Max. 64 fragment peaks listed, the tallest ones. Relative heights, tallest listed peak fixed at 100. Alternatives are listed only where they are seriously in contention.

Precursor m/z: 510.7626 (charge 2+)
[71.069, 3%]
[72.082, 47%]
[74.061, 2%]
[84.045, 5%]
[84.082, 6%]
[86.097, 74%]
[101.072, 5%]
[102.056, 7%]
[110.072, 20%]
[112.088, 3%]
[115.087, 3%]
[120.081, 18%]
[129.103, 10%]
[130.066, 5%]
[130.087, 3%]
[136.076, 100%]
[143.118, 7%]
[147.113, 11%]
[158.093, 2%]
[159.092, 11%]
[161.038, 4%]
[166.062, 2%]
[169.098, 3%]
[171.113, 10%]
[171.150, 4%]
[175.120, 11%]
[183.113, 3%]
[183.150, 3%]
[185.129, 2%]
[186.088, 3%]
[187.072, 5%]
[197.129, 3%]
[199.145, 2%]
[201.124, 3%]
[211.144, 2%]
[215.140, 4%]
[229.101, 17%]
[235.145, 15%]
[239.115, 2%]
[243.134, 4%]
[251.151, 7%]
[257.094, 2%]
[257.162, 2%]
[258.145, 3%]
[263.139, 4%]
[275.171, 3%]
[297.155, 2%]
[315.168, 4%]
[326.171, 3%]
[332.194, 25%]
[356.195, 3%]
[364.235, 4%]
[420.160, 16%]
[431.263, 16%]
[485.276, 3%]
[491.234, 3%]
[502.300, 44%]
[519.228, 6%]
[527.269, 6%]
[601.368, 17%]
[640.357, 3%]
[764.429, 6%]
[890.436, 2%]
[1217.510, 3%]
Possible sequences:
  C[Pyro-carbamidomethyl]IYVAVGQK (confidence 75%)
Precursor neutral mass: 1019.511 Da
Marked peaks: {"147.11": "y1", "275.17": "y2", "332.19": "y3", "431.26": "y4", "502.30": "y5", "601.37": "y6", "764.43": "y7", "257.09": "b2", "420.16": "b3", "519.23": "b4", "129.10": "y1-H2O", "130.09": "y1-NH3", "257.16": "y2-H2O", "258.15": "y2-NH3", "315.17": "y3-NH3", "485.28": "y5-NH3", "229.10": "a2", "491.23": "a4", "143.12": "int(VA-CO)", "158.09": "int(GQ-CO)", "171.11": "int(VA)", "186.09": "int(GQ)", "235.15": "int(YV-CO)", "263.14": "int(YV)", "356.20": "int(AVGQ)", "72.08": "immonium V", "84.05": "immonium Q-NH3", "84.08": "immonium K-NH3", "86.10": "immonium L/I", "101.07": "immonium Q", "136.08": "immonium Y"}

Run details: The origin of the sample is Streptomyces rimosus subsp. rimosus. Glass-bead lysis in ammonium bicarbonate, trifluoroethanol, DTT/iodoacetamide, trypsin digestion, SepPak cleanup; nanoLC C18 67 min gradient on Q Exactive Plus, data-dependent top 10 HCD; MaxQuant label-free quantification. Sample conditions: material: cells. Digestion: trypsin. Charge deconvolution was applied to those fragments whose charge was readable.